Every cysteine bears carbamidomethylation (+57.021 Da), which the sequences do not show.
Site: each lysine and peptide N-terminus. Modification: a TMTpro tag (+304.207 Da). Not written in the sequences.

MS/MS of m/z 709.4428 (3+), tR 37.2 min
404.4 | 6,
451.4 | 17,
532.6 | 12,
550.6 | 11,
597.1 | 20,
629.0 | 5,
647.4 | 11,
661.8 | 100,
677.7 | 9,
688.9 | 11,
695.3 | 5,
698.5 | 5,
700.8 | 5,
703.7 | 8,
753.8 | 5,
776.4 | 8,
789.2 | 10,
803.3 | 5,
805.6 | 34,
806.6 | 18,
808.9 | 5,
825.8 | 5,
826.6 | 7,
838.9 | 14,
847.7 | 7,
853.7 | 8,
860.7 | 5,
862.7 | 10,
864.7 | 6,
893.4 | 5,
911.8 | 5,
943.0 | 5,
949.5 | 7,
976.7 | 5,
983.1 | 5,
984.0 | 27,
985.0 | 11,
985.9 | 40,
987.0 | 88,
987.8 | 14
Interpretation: VQVKEEPSAVK - 0.99
Modified residues: only the fixed ones
Elemental formula: C77[13C]21H167N17[15N]6O27
Precursor mass error: +6.5 ppm
Matched intensity: 42%
Bonds covered: 6 of 10
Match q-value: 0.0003
Species: Homo sapiens
Neutral mass: 2125.307 Da
Order not shown by the fragments: Q2-E5, P7-S8
Explained peaks: 404.4 b1 | 451.4 y1 | 550.6 y2 | 597.1 b5 2+ | 661.8 b6 2+ | 703.7 p-H2O 3+ | 753.8 b8 2+ | 789.2 b9 2+ or y9-H2O 2+ | 805.6 y5 | 806.6 y5 M+1 | 838.9 b10 2+

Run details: Source organism: Homo sapiens. Sample conditions: strain: Ramos; material: cells. The proteins were cleaved with trypsin. Fragmentation | CID. Low-resolution MS/MS; allow 0.5 m/z on fragment masses.